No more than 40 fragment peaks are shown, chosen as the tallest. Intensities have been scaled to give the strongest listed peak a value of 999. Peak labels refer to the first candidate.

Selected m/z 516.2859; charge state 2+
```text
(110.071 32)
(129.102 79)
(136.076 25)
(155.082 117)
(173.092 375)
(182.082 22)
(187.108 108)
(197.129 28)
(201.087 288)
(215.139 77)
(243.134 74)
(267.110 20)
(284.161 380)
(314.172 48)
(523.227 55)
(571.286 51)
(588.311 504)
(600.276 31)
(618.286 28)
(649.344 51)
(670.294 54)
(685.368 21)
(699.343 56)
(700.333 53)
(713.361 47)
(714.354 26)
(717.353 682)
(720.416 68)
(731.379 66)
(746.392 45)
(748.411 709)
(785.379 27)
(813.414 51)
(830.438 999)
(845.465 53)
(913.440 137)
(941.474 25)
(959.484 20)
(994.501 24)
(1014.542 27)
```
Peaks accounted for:
y2	187.108
y3	284.161
b2	197.129
b7	748.411
b8	845.465
b7-NH3	731.379
a7	720.416
internal PRPPSN	649.344
Assignment: VPRPPSNPPA [0.90]
Modified residues: none
Chemical formula: C46H74N14O13
Monoisotopic mass: 1030.5560 Da
Matched intensity: 26%
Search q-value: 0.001
From protein: E3 ubiquitin ligase TRAF3IP2 (TRAF3IP2, O43734)
Organism: Homo sapiens
Observed mass: 1030.557 Da
Order not fixed by the main ion series: V1-P2, R3-N7, P9-A10

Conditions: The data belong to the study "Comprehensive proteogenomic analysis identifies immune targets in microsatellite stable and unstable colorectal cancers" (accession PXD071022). The sample was sourced from Homo sapiens. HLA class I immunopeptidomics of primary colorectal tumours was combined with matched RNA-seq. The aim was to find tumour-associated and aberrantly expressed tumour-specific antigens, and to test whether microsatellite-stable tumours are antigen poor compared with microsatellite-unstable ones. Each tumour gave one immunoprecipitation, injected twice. Measurement was carried out with no protease digestion. Spectra from Orbitrap Ascend.